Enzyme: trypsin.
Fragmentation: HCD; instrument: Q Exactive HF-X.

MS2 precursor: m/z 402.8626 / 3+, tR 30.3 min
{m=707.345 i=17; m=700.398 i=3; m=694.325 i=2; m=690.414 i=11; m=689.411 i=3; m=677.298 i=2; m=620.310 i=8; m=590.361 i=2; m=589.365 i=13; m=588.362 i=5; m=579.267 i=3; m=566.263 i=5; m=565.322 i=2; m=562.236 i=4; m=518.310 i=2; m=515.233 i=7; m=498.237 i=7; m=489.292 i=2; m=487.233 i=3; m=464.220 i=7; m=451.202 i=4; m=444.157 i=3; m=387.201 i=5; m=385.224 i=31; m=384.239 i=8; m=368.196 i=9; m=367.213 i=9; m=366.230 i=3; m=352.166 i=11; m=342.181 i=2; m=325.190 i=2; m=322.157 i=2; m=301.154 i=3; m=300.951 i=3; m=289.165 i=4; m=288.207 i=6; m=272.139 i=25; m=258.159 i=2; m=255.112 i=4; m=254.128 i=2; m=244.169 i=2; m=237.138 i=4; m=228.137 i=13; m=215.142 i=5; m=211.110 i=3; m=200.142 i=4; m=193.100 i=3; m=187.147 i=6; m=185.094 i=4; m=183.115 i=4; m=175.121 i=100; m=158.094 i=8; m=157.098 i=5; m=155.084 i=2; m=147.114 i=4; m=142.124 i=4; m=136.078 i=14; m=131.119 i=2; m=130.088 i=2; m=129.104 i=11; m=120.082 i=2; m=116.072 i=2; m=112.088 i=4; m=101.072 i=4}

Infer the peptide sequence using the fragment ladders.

Precursor m/z 402.8626, charge 3+, neutral mass 1205.566 Da.

y series read C-terminus first; origin at water plus a proton (19.018):
y1 175.121: +156.103 = R
y2 322.157: +147.036 = M(+15.99)
y3 451.202: +129.045 = E
y4 579.267: +128.065 = Q
MH+ - last y ion: 627.31 = a gap that this step does not resolve

Reading from the N-terminal end, the b series starts at a proton (1.007):
b2 237.138: +236.131 = perhaps H + V (order unknown)
b3 352.166: +115.028 = D
b4 515.233: +163.067 = Y

Between the cleavages of b 515.233 and y 579.267, by the precursor mass: 113.08 = L/I

These steps get as far as [gap 236.131]DYLQEM[+15.9949]R, leaving the gaps open. Each L may be isoleucine.

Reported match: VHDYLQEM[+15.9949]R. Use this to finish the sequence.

- VH: calculated 236.127, observed 236.131
Total: 1205.550 Da calculated, 1205.566 Da from the precursor.

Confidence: 99%
Annotated peaks: {"immonium Q": 101.072, "immonium R-17": 112.088, "immonium Y": 136.078, "y1-17": 158.094, "y1": 175.121, "b2": 237.138, "y2-64": 258.159, "y2": 322.157, "b3": 352.166, "y3-64": 387.201, "y3": 451.202, "a4": 487.233, "b4": 515.233, "y4-17": 562.236, "y4": 579.267}